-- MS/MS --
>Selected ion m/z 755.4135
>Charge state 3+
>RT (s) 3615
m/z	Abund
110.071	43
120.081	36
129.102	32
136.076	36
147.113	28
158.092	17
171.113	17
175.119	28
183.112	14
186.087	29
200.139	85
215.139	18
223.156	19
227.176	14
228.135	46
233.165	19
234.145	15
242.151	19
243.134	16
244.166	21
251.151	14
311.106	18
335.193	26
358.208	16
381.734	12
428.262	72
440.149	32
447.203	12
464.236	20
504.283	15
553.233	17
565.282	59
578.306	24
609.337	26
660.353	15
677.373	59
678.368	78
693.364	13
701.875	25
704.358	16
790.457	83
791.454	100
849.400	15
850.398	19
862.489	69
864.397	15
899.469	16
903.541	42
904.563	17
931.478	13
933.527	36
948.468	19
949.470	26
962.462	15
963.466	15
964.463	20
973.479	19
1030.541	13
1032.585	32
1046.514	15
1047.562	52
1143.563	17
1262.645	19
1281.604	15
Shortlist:
  LQAHQVLLENANAALLTETSK [99%]
Modifications: none | Molecular formula: C98H166N28O33 | Explained intensity: 62% | Backbone bonds with an ion: 16 of 20
Labelled peaks: y7 (791.454), internal-QV-28 (200.139), b7 (790.457), y6 (678.368), y8 (862.489), y5 (565.282), b6 (677.373), y10 (1047.562), internal-QV (228.135), immonium H (110.071), b8 (903.541), y9 (933.527), b9 (1032.585), y1-18 (129.102), internal-NA (186.087), y1 (147.113), y3 (335.193), b11^2 (609.337), b13^2 (701.875), b5 (578.306), y4 (464.236), b2 (242.151), internal-LT (215.139), internal-NA-28 (158.092), internal-LE (243.134), b6-17 (660.353), y2 (234.145), internal-LL (227.176), b13-17^2 (693.364), y10-17 (1030.541)

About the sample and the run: Protease used: trypsin. Fragmentation was carried out by HCD, with Orbitrap Exploris 480 as the instrument.